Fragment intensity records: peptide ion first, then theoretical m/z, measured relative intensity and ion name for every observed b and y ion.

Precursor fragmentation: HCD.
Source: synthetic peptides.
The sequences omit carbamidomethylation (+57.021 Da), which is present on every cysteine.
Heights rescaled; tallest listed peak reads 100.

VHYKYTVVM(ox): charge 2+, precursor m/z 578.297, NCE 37
166.053;100 [y1]
237.135;81 [b2]
265.122;47 [y2]
346.182;11 [b5^2]
364.190;6 [y3]
396.706;4 [b6^2]
400.198;29 [b3]
528.293;7 [b4]
528.763;6 [y8^2]
691.356;9 [b5]
756.396;8 [y6]
792.404;15 [b6]
891.472;14 [b7]
919.459;5 [y7]

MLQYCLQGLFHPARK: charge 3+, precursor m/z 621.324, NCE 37
147.113;4 [y1]
245.132;16 [b2]
303.214;2 [y2]
304.685;7 [y5^2]
373.190;14 [b3]
374.251;4 [y3]
378.219;3 [y6^2]
463.272;9 [y8^2]
471.304;100 [y4]
527.301;9 [y9^2]
583.843;12 [y10^2]
608.363;45 [y5]
663.859;18 [y11^2]
745.390;19 [y12^2]
755.431;43 [y6]
868.515;15 [y7]
925.537;69 [y8]
1053.595;36 [y9]
1166.679;18 [y10]
1326.710;6 [y11]

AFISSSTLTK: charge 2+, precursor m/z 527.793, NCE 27
147.113;2 [y1]
219.113;86 [b2]
248.160;4 [y2]
332.197;12 [b3]
361.245;2 [y3]
418.740;16 [y8^2]
419.229;7 [b4]
462.292;2 [y4]
492.274;4 [y9^2]
549.324;6 [y5]
636.356;22 [y6]
723.388;100 [y7]
836.472;72 [y8]
983.541;1 [y9]

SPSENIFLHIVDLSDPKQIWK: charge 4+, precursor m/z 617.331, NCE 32
147.113;9 [y1]
185.092;15 [b2]
272.124;2 [b3]
333.192;8 [y2]
351.719;2 [y5^2]
400.245;100 [y6^2]
401.167;2 [b4]
446.276;3 [y3]
513.256;9 [b9^2]
515.210;2 [b5]
526.959;3 [y13^3]
557.816;5 [y9^2]
569.798;3 [b10^2]
574.335;9 [y4]
613.677;2 [y15^3]
615.330;2 [y10^2]
619.332;2 [b11^2]
628.294;3 [b6]
664.864;6 [y11^2]
676.846;7 [b12^2]
689.386;3 [y17^3]
702.430;7 [y5]
721.406;5 [y12^2]
732.400;1 [y18^3]
733.388;3 [b13^2]
761.411;8 [y19^3]
775.362;1 [b7]
789.936;7 [y13^2]
799.482;10 [y6]
834.417;3 [b15^2]
846.478;3 [y14^2]
888.446;2 [b8]
914.509;2 [y7]
920.012;7 [y15^2]
976.554;2 [y16^2]
1001.541;2 [y8]
1025.505;2 [b9]
1033.575;2 [y17^2]
1229.652;2 [y10]
1328.721;2 [y11]

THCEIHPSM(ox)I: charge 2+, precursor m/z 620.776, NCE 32
239.114;100 [b2]
279.137;19 [y2]
366.169;15 [y3]
389.669;8 [b6^2]
399.145;15 [b3]
463.222;55 [y4]
481.711;8 [b8^2]
528.187;29 [b4]
570.252;22 [y9^2]
600.281;8 [y5]
641.271;30 [b5]
778.330;37 [b6]
842.408;6 [y7]
1002.438;44 [y8]

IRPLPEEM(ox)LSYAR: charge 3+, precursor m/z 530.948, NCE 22
175.119;5 [y1]
246.156;7 [y2]
248.629;2 [y4^2]
270.192;18 [b2]
289.195;11 [b5^2]
305.171;10 [y5^2]
353.716;10 [b6^2]
378.689;22 [y6^2]
409.219;27 [y3]
418.237;21 [b7^2]
443.210;16 [y7^2]
480.329;55 [b4]
491.755;91 [b8^2]
496.251;100 [y4]
548.297;26 [b9^2]
556.258;38 [y9^2]
591.813;14 [b10^2]
609.336;61 [y5]
661.326;12 [y11^2]
673.345;2 [b11^2]
706.425;35 [b6]
739.377;3 [y12^2]
756.371;29 [y6]
835.467;26 [b7]
885.413;12 [y7]
982.503;25 [b8]
1014.456;3 [y8]

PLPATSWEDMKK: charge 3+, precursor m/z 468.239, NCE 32
147.113;41 [y1]
203.628;5 [y3^2]
211.144;94 [b2]
261.141;4 [y4^2]
275.208;37 [y2]
308.197;8 [b3]
325.663;1 [y5^2]
379.234;13 [b4]
406.248;54 [y3]
418.702;7 [y6^2]
480.282;6 [b5]
512.742;15 [y8^2]
521.275;47 [y4]
548.261;12 [y9^2]
567.314;10 [b6]
596.787;100 [y10^2]
650.318;64 [y5]
653.329;6 [y11^2]
753.393;2 [b7]
836.397;39 [y6]
923.429;43 [y7]
997.463;1 [b9]
1024.477;70 [y8]
1095.514;50 [y9]
1192.567;1 [y10]